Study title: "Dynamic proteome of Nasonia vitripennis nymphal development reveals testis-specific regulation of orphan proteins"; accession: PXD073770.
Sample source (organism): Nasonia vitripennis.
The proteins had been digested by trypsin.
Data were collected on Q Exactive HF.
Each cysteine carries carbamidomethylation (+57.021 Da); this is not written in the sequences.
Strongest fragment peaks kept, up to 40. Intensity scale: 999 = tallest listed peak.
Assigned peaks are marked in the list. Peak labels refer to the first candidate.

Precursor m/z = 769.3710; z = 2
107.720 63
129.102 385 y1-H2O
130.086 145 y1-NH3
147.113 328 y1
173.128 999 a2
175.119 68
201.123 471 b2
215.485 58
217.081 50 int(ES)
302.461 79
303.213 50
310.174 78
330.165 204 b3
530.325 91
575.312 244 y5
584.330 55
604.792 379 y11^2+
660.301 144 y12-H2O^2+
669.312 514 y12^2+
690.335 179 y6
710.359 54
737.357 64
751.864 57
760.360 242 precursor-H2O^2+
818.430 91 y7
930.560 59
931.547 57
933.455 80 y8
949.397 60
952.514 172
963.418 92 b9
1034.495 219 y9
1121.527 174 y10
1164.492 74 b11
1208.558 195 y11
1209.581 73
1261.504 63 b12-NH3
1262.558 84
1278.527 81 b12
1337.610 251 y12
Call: SIESSTDKDSNNIK - 99%
Modified residues: none
Molecular formula: C61H104N18O28
Calculated monoisotopic mass: 1536.7267 Da
Precursor mass error: +0.5 ppm
Bonds covered: 11 of 13
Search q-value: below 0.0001